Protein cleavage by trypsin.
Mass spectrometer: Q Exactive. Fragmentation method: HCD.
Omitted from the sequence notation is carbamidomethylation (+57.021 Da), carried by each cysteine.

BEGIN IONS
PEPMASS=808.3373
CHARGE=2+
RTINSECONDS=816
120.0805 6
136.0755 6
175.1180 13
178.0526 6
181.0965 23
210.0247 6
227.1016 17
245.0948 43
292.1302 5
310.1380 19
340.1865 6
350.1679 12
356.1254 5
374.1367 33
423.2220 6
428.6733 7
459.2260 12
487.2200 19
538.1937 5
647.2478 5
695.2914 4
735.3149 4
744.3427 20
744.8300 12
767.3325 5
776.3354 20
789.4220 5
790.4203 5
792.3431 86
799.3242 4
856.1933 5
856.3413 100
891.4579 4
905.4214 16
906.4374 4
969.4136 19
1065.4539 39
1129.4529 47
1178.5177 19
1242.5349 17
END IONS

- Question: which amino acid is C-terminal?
  Arginine [R].

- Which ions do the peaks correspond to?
  175.1180 y1 +R; 856.3413 y7; 428.6733 y7^2; 969.4136 y8 +L; 1129.4529 y9 +C; 1242.5349 y10 +I; 245.0948 b2 +M(ox)P; 374.1367 b3 +E; 487.2200 b4 +I; 647.2478 b5 +C; 695.2914 y6-CH4SO; 792.3431 y7-CH4SO; 905.4214 y8-CH4SO; 1065.4539 y9-CH4SO; 181.0965 b2-CH4SO; 310.1380 b3-CH4SO; 356.1254 b3-H2O; 423.2220 b4-CH4SO; 459.2260 a4; 776.3354 precursor-CH4SO^2; 799.3242 precursor-H2O^2; 227.1016 PE internal; 340.1865 PEI internal; 136.0755 Y immonium

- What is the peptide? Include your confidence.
    M(ox)PEICLPGGM(ox)CYR, 0.98

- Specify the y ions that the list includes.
  y1, y7, y8, y9 and y10.